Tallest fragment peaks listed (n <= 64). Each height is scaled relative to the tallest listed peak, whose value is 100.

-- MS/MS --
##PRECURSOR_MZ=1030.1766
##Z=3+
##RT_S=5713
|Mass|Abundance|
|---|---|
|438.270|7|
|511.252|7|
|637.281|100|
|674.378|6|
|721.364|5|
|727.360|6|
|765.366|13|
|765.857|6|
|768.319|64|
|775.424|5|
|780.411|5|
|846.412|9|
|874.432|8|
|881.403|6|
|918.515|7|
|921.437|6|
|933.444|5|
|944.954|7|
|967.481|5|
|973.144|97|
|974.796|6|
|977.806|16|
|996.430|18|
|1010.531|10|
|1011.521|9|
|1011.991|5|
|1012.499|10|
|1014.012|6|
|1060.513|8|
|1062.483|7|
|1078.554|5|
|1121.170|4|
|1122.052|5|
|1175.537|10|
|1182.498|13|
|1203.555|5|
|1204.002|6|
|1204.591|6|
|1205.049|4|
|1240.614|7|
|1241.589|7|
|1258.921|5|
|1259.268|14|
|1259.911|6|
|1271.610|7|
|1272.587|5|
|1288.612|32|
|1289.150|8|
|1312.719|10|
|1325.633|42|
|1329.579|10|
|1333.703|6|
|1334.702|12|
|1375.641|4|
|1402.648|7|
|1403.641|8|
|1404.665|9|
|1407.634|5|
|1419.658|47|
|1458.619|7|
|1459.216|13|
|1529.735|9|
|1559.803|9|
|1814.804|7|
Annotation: -
Possible identities: unassigned
Measured neutral mass: 3087.508 Da

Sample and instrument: The protease used was trypsin. The instrument was LTQ Orbitrap Velos, and the fragmentation method was CID.